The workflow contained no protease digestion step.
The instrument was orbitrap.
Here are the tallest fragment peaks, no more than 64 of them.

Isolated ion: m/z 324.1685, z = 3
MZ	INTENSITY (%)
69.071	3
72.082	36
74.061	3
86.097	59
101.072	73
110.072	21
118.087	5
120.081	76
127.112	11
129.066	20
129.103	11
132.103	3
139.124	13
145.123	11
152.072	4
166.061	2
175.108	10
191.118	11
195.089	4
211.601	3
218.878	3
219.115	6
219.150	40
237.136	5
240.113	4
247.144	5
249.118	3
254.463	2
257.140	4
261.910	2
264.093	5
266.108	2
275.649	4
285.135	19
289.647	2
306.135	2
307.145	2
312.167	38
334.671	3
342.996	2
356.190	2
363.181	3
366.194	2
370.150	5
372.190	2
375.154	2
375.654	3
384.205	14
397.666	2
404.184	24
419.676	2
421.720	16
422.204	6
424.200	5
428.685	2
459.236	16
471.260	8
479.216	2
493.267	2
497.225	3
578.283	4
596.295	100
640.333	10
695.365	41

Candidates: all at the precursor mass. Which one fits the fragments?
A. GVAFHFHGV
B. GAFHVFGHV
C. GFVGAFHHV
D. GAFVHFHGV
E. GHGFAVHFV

Chosen: D (GAFVHFHGV). How many b and y ions does each candidate match? 6 for A, 6 for B, 1 for C, 8 for D and 2 for E.

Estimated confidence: 0.99
Fragment ions:
* 72.08 = Imm-V
* 101.07 = a2
* 110.07 = Imm-H
* 118.09 = y1
* 120.08 = Imm-F
* 129.07 = b2
* 175.11 = y2
* 191.12 = AF-CO internal
* 195.09 = HG internal
* 219.12 = AF internal
* 219.15 = FV-CO internal
* 237.14 = VH internal
* 247.14 = FV internal
* 257.14 = HF-CO internal
* 285.14 = HF internal
* 312.17 = y3
* 384.21 = FVH internal
* 421.72 = y7++
* 459.24 = y4
* 479.22 = HFHG internal
* 596.30 = y5
* 695.37 = y6